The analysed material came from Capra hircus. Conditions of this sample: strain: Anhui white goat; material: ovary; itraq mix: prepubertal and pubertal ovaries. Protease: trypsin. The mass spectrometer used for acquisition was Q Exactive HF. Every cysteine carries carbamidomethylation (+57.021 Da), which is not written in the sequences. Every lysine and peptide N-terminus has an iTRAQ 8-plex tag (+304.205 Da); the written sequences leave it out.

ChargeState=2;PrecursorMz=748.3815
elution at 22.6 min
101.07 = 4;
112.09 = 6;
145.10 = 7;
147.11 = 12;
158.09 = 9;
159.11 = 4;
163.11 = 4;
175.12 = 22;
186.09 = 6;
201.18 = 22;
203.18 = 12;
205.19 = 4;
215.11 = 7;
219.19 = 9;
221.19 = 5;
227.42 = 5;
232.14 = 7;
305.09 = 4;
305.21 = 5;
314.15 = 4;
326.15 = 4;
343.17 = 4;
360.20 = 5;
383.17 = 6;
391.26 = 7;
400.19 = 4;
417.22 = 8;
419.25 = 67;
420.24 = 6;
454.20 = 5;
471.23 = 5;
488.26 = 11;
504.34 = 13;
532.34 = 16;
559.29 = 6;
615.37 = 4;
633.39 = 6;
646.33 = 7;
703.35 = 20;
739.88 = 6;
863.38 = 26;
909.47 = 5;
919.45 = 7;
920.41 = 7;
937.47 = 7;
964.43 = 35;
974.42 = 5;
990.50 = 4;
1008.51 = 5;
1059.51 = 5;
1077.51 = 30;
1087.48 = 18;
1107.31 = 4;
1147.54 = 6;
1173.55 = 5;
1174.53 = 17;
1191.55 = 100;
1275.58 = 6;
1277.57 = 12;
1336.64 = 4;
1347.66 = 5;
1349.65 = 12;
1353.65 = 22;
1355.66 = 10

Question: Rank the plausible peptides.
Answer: NLTCGSAAGQGR [99%]

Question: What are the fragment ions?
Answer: imm Q 101.07; imm R-NH3 112.09; y1-NH3 158.09; y1 175.12; int. GQ 186.09; y2-NH3 215.11; y2 232.14; int. CGS 305.09; cleaved tag 305.21; y3-NH3 343.17; y3 360.20; a1 391.26; y4-NH3 400.19; y4 417.22; b1 419.25; y5-NH3 471.23; y5 488.26; a2 504.34; b2 532.34; y6 559.29; b3-H2O 615.37; b3 633.39; y7 646.33; y8 703.35; p-NH3^2 739.88; y9 863.38; b6-H2O 919.45; b6 937.47; y10 964.43; b7-H2O 990.50; b7 1008.51; y11-H2O 1059.51; y11 1077.51

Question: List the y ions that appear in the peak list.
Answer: y1, y2, y3, y4, y5, y6, y7, y8, y9, y10 and y11.

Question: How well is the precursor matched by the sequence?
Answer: Using the theoretical m/z of 748.3831, one obtains an error of -2.1 ppm.